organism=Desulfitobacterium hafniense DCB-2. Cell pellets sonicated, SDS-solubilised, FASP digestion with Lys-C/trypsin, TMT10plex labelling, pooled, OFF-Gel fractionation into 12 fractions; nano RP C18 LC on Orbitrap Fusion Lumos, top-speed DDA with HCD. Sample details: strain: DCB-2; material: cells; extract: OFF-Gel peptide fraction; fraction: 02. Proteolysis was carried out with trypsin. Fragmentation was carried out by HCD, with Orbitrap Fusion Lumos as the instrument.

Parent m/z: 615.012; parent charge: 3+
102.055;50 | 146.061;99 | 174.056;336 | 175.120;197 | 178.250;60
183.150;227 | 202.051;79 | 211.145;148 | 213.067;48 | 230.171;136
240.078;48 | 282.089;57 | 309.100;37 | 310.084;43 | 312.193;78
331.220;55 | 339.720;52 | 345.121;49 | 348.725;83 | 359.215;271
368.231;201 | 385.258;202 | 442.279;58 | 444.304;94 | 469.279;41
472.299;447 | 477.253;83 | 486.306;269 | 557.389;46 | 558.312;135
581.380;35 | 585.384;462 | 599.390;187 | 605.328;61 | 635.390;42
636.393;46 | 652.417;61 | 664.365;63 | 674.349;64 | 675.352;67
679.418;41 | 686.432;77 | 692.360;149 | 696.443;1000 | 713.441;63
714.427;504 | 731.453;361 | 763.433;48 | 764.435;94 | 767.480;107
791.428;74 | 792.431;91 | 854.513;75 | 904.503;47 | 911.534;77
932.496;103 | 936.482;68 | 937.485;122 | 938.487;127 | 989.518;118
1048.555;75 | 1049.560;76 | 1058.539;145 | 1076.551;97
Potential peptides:
1. [TMT6plex]-EILEW[Dioxidation]GSAPLTPLR, highly likely, 90%
Modified residues: a TMT 6/10/11-plex tag on the N-terminus and dioxidation on W5 | Theoretical neutral mass: 1842.0090 Da | From protein: Flagellar hook protein FlgE (Dhaf_4124, B8FTP1) | Location: 146-159 | Organism: Desulfitobacterium hafniense | Neutral mass: 1842.014 Da
Interpreted peaks:
102.055;50 imm(E) | 146.061;99 ? | 174.056;336 ? | 175.120;197 y1 | 178.250;60 ?
183.150;227 int. PL-CO | 202.051;79 ? | 211.145;148 int. PL | 213.067;48 ? | 230.171;136 tag ion
240.078;48 ? | 282.089;57 ? | 309.100;37 ? | 310.084;43 ? | 312.193;78 int. PLT
331.220;55 a1 | 339.720;52 y6-H2O++ | 345.121;49 ? | 348.725;83 y6++ | 359.215;271 b1
368.231;201 y3-NH3 | 385.258;202 y3 | 442.279;58 ? | 444.304;94 a2 | 469.279;41 y4-NH3
472.299;447 b2 | 477.253;83 ? | 486.306;269 y4 | 557.389;46 a3 | 558.312;135 ?
581.380;35 y5-H2O | 585.384;462 b3 | 599.390;187 y5 | 605.328;61 ? | 635.390;42 ?
636.393;46 ? | 652.417;61 ? | 664.365;63 ? | 674.349;64 ? | 675.352;67 ?
679.418;41 y6-NH3 | 686.432;77 a4 | 692.360;149 ? | 696.443;1000 y6 | 713.441;63 ?
714.427;504 b4 | 731.453;361 ? | 763.433;48 ? | 764.435;94 ? | 767.480;107 y7
791.428;74 ? | 792.431;91 ? | 854.513;75 y8 | 904.503;47 a5 | 911.534;77 y9
932.496;103 b5 | 936.482;68 ? | 937.485;122 ? | 938.487;127 ? | 989.518;118 b6
1048.555;75 a7 | 1049.560;76 a7 13C | 1058.539;145 b7-H2O | 1076.551;97 b7